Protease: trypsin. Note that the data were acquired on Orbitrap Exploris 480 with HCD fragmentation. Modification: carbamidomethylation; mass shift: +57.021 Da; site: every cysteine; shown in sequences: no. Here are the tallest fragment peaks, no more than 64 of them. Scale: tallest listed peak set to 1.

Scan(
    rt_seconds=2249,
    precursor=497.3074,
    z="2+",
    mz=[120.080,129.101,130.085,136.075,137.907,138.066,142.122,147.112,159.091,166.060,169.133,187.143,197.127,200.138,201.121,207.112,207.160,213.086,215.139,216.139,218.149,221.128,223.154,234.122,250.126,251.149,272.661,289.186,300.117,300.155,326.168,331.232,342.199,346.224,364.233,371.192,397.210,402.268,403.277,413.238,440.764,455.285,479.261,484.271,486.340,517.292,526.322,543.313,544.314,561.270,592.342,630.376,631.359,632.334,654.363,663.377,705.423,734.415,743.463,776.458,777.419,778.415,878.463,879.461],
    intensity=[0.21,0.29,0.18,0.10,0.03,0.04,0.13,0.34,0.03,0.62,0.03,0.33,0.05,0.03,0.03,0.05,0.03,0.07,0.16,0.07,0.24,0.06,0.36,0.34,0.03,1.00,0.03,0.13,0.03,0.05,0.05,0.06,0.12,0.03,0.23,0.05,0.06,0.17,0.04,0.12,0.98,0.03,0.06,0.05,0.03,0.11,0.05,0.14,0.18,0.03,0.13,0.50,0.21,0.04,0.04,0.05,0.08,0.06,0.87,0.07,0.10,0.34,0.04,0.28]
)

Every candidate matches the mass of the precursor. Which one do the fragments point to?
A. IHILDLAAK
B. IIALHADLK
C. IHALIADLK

IHILDLAAK, choice A.

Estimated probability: 99%
What each peak is: b2 = 251.149, y8 2+ = 440.764, y7 = 743.463, y6 = 630.376, a2 = 223.154, y1 = 147.112, y1-H2O = 129.101, y2 = 218.149, b3 = 364.233, y1-NH3 = 130.085, y4 = 402.268, y3 = 289.186, b5 = 592.342, internal LDLA = 413.238, internal ILD = 342.199, y5 = 517.292, b6 = 705.423, b7 = 776.458, internal HILD = 479.261, internal DLAA = 371.192, internal DLA = 300.155, y2-NH3 = 201.121, internal ILDL = 455.285, y2-H2O = 200.138, b3-H2O = 346.224